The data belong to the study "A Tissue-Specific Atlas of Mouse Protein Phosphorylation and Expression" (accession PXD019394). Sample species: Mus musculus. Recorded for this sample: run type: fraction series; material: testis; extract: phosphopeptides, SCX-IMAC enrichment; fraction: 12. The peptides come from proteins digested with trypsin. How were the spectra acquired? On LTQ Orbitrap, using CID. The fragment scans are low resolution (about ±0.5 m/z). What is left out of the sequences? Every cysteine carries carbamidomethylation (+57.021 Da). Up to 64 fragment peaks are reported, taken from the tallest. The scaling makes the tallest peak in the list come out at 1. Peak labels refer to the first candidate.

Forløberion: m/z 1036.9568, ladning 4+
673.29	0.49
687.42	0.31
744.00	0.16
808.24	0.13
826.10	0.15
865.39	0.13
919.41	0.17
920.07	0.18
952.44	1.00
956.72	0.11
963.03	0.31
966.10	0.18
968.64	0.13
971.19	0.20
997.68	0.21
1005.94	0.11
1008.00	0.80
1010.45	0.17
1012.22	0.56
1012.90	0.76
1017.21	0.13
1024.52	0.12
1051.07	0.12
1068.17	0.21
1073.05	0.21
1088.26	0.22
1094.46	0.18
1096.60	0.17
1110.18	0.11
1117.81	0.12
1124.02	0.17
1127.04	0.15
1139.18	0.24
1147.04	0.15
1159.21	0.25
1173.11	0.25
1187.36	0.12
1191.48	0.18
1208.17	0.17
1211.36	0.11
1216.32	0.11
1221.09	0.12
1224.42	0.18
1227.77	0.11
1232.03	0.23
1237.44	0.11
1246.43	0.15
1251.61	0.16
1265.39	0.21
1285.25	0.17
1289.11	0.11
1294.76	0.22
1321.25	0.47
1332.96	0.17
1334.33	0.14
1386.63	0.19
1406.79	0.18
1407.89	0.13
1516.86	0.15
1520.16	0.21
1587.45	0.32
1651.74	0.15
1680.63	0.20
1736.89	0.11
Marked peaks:
673.29: y6
687.42: b12^2+
744.00: b13^2+ or y19^3+
865.39: b15^2+
1012.90: precursor-H3PO4^4+
1124.02: y20-H3PO4^2+
1173.11: y20^2+
1321.25: y23-H2O^2+
1386.63: y24^2+
1587.45: b27^2+
1651.74: b28^2+
1680.63: b29^2+
1736.89: b30^2+
Peptide matches:
#1 RPPGDVLETFNFLENADDS[+79.9663]DEEENDMIEGIPEGKDK: 90%
Protein: Striatin-3 (Strn3, Q9ERG2)
Location: 239-274
Taxon: Mus musculus
Order not fixed by the main ion series: R1-F12, L13-N15, D17-I27, P31-K36